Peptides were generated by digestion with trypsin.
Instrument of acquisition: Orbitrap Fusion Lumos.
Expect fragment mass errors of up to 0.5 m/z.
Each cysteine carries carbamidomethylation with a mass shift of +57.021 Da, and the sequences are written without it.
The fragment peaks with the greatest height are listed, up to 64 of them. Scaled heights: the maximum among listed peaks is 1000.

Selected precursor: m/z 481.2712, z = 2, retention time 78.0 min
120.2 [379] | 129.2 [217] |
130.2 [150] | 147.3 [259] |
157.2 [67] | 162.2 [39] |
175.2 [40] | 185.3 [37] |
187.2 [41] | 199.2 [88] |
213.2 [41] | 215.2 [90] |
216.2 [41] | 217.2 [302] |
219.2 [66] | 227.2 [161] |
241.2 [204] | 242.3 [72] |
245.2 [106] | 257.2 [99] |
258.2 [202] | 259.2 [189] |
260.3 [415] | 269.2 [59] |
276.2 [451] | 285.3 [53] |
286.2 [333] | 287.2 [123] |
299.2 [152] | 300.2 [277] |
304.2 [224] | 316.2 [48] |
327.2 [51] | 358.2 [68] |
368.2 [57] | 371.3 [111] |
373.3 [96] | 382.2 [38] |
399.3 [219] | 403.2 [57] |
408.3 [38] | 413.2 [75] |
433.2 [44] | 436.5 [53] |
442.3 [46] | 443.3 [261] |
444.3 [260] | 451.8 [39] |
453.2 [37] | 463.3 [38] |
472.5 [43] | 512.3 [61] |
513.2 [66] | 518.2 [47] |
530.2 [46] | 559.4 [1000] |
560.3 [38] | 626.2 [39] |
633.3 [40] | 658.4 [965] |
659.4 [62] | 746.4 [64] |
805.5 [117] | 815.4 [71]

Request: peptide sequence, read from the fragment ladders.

At charge 2+, a precursor m/z of 481.2712 gives a neutral mass of 960.528 Da.

y series | from C-terminus | start H2O + H+ (19.018):
y1 147.3: +128.3 = K/Q
y2 260.3: +113.0 = L/I
y3 373.3: +113.0 = L/I
y4 444.3: +71.0 = A
y5 559.4: +115.1 = D
y6 658.4: +99.0 = V
y7 805.5: +147.1 = F
Final y -> MH+: 156.0 = possibly R, or G + V

In the b series, reading runs from the N-terminus and begins at a proton (1.007):
b 157.2: +156.2 = possibly R, or G + V
b 304.2: +147.0 = F
b 403.2: +99.0 = V
b 518.2: +115.0 = D
b 815.4: +297.2 = possibly C(+57.02) + H
Subtracting water and the last b ion from MH+: 128.1 = K/Q

Result: [gap 156.2]FVDALL(K/Q), incomplete where a mass is shown. L = Leu or Ile.

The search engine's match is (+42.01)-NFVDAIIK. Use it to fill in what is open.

The gap of 156.2 is (+42.01)-N, calculated 156.053.
Whole peptide: calculated 960.528 Da, measured 960.528.

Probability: 85%
Peak labels: 120.2 (Imm-F), 129.2 (a1 or y1-H2O), 147.3 (y1), 157.2 (b1), 260.3 (y2), 276.2 (a2), 286.2 (b2-H2O), 304.2 (b2), 373.3 (y3), 403.2 (b3), 444.3 (y4), 518.2 (b4), 559.4 (y5), 560.3 (y5 isotope), 658.4 (y6), 659.4 (y6 isotope), 805.5 (y7), 815.4 (b7)